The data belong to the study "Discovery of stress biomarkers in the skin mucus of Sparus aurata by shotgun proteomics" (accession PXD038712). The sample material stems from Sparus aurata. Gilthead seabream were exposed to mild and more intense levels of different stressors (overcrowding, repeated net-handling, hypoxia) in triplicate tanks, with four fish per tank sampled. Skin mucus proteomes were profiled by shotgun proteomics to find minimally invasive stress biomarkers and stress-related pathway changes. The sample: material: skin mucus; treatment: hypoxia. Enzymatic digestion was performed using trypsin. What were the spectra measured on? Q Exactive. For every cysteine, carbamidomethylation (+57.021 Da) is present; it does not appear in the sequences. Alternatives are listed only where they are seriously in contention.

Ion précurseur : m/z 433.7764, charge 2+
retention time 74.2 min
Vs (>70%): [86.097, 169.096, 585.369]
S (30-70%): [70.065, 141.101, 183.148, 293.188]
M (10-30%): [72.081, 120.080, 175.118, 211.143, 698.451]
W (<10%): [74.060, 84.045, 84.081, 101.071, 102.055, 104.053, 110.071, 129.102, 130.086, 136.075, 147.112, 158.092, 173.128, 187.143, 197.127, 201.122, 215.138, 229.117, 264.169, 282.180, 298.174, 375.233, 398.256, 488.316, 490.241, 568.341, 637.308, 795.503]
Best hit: APLPLSLR, probability 0.99
PTMs: none
Error: -0.3 ppm
Bonds covered: 6 of 7
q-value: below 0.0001
From protein: Myosin-10-like (myh14, A0A671X9Y8)
Position in protein: 1995-2002
Precursor neutral mass: 865.538 Da
Order taken from the database: S6-L7
Ion assignments:
Imm-P	70.065
Imm-L/I	86.097
a2	141.101
y1-NH3	158.092
b2	169.096
internal LS-CO	173.128
y1	175.118
internal PL-CO	183.148
internal LS	201.122
internal PL	211.143
b3-H2O	264.169
b3	282.180
y5(2+)	293.188
internal PLS	298.174
y3	375.233
y7(2+)	398.256
y4	488.316
y5-NH3	568.341
y5	585.369
y6	698.451
y7	795.503